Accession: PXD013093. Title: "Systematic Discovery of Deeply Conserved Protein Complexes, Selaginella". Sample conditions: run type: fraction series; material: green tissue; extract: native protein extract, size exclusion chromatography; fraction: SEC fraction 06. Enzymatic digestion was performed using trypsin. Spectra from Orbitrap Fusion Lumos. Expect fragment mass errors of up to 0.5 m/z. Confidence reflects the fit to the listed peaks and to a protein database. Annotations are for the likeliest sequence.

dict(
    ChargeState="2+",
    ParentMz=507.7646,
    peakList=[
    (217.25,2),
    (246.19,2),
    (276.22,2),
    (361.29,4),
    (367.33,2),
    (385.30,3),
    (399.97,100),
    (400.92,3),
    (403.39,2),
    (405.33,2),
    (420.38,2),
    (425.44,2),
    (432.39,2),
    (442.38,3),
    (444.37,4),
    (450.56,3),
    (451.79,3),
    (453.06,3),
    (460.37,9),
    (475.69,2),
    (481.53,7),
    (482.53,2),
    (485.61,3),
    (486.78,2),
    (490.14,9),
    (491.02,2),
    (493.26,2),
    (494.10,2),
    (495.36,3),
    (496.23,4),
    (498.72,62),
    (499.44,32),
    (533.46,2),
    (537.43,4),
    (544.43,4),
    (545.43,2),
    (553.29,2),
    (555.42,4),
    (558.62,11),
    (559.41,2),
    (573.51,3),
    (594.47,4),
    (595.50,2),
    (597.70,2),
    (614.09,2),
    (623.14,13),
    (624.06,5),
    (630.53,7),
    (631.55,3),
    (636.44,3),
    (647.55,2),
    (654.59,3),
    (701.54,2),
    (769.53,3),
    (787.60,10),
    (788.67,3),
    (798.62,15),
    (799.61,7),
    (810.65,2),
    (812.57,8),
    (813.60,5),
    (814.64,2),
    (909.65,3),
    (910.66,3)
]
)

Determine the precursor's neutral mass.
It is 1013.515 Da, since (m/z − 1.00728) × 2 gives that value.

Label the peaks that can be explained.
{"y2": 246.19, "y3": 361.29, "b4": 385.30, "y8^2": 399.97, "y4": 460.37, "precursor-H2O^2": 498.72, "b6-H2O": 537.43, "y5": 573.51, "y6": 630.53, "y6 M+1": 631.55, "b7-H2O": 636.44, "b7": 654.59, "b8": 769.53, "y8": 798.62, "y8 M+1": 799.61, "a9": 812.57}

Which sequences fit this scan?
DTPAGLVDAR (firm, 99%)

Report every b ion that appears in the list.
b4, b7 and b8.